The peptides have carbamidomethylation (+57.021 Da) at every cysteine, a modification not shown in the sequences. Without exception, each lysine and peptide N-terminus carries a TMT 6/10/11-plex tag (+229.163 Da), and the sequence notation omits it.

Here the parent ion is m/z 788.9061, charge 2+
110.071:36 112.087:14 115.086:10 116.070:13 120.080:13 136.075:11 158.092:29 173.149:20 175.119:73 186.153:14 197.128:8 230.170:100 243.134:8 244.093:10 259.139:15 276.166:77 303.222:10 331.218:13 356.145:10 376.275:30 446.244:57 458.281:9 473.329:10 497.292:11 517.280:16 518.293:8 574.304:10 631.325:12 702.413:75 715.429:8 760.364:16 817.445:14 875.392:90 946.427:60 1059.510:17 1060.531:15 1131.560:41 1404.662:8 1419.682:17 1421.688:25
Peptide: TDAGGEDAILQ[+0.9840]TR - firm, 98%
PTMs: deamidation on Q11
Monoisotopic mass: 1575.7943 Da
Error: +2.1 ppm
Explained intensity: 75%
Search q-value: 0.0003
Protein's organism: Homo sapiens
Order not fixed by the main ion series: L10-Q11
Matched peaks: {"112.09": "immonium R-NH3", "158.09": "y1-NH3+", "175.12": "y1+", "230.17": "intact tag", "243.13": "internal LQ[+0.9840]", "244.09": "internal DAG", "259.14": "y2-NH3+", "276.17": "y2+", "303.22": "a1+", "331.22": "b1+", "446.24": "b2+", "517.28": "b3+", "518.29": "y4+", "574.30": "b4+", "631.33": "b5+", "702.41": "y6+", "760.36": "b6+", "817.45": "y7+", "875.39": "b7+", "946.43": "b8+", "1059.51": "b9+", "1060.53": "y10+", "1131.56": "y11+"}

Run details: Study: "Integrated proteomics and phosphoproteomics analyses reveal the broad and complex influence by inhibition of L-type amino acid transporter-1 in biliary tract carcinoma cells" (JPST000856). The biological source of the sample is Homo sapiens. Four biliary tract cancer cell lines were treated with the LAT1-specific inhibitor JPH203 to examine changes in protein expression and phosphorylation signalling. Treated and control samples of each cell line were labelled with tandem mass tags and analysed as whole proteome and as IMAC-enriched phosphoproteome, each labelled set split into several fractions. Conditions of this sample: strain: HuCCT1; material: biliary tract cancer cells; extract: whole proteome. The digestion used trypsin. Instrument: Q Exactive.